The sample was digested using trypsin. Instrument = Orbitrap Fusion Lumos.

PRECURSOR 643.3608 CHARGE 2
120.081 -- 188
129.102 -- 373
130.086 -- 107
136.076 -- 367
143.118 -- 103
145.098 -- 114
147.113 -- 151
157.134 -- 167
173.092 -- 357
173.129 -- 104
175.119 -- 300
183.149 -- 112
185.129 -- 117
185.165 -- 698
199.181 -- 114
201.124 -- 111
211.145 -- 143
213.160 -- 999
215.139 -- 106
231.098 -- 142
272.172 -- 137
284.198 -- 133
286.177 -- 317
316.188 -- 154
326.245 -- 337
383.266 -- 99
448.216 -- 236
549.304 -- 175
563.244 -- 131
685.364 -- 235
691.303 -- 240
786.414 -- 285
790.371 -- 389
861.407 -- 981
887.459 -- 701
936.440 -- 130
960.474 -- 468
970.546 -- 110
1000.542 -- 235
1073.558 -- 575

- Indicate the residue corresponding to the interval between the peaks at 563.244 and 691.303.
  For a gap of 128.059, the match is glutamine (Q), with residue mass 128.059.

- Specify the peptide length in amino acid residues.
  Length: 12 residues.

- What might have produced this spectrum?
  IVLVAVQDEGSR [near certain]

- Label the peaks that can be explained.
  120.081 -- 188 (n/a)
129.102 -- 373 (n/a)
130.086 -- 107 (n/a)
136.076 -- 367 (n/a)
143.118 -- 103 (n/a)
145.098 -- 114 (n/a)
147.113 -- 151 (n/a)
157.134 -- 167 (n/a)
173.092 -- 357 (n/a)
173.129 -- 104 (n/a)
175.119 -- 300 (y1)
183.149 -- 112 (n/a)
185.129 -- 117 (n/a)
185.165 -- 698 (a2)
199.181 -- 114 (n/a)
201.124 -- 111 (n/a)
211.145 -- 143 (n/a)
213.160 -- 999 (b2)
215.139 -- 106 (n/a)
231.098 -- 142 (n/a)
272.172 -- 137 (n/a)
284.198 -- 133 (int. LVA)
286.177 -- 317 (n/a)
316.188 -- 154 (n/a)
326.245 -- 337 (b3)
383.266 -- 99 (int. VLVA)
448.216 -- 236 (y4)
549.304 -- 175 (n/a)
563.244 -- 131 (y5)
685.364 -- 235 (n/a)
691.303 -- 240 (y6)
786.414 -- 285 (n/a)
790.371 -- 389 (y7)
861.407 -- 981 (y8)
887.459 -- 701 (n/a)
936.440 -- 130 (n/a)
960.474 -- 468 (y9)
970.546 -- 110 (n/a)
1000.542 -- 235 (n/a)
1073.558 -- 575 (y10)